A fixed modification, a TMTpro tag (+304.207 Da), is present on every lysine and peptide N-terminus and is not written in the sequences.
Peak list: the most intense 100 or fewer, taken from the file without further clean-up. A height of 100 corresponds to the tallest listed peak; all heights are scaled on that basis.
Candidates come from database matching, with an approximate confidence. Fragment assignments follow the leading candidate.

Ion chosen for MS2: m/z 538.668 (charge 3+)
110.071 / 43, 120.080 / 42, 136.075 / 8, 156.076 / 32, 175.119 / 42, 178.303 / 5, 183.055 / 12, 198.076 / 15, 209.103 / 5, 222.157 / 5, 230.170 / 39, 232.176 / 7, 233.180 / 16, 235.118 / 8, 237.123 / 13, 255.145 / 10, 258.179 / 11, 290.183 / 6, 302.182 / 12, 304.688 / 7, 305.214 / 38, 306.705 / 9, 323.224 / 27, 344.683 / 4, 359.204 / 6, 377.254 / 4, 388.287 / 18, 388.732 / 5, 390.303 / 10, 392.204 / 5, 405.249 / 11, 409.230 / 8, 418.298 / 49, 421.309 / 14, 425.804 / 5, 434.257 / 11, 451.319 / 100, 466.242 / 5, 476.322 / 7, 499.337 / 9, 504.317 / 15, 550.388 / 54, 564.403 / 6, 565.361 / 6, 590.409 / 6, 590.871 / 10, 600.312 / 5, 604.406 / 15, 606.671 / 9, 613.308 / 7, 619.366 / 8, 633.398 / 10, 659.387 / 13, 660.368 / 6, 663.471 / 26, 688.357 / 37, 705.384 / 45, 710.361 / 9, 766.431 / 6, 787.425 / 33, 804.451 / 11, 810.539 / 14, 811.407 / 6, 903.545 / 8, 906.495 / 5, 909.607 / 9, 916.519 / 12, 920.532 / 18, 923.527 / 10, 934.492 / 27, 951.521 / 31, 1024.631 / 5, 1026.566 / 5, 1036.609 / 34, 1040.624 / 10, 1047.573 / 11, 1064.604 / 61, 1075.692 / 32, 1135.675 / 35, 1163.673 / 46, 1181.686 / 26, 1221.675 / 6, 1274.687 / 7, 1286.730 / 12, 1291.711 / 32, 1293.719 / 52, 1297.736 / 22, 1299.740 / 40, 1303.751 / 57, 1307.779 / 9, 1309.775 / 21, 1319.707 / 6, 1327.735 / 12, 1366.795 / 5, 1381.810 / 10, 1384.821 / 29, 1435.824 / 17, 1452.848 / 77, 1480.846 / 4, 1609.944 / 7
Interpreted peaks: 451.319: y1 +K; 550.388: y2 +V; 663.471: y3 +L; 810.539: y4 +F; 909.607: y5 +V; 1024.631: y6 +D; 590.871: y7++ +R; 434.257: b1 +E; 705.384: b3 +RD; 804.451: b4 +V; 951.521: b5 +F; 1064.604: b6 +L; 1163.673: b7 +V; 688.357: b3-NH3; 344.683: b3-NH3++; 787.425: b4-NH3; 934.492: b5-NH3; 1047.573: b6-NH3; 923.527: a5; 1036.609: a6; 1135.675: a7; 120.080: Imm-F; 305.214: tag ion
Rank 1: ERDVFLVK [0.99]
Modifications: only the fixed ones; Molecular formula: C62[13C]14H126N14[15N]4O19; Matched intensity: 38%; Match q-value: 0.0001; Species: Mus musculus; Measured neutral mass: 1612.982 Da; Stretches of unproven order: none

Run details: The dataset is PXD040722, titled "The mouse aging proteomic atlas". The sample under study is from Mus musculus. Sample details: strain: C57BL/6J; genotype: wild type; mixed in run: ages 6, 15, 24 and 30 months. Proteins were proteolysed with trypsin. Source instrument: Orbitrap Fusion Lumos.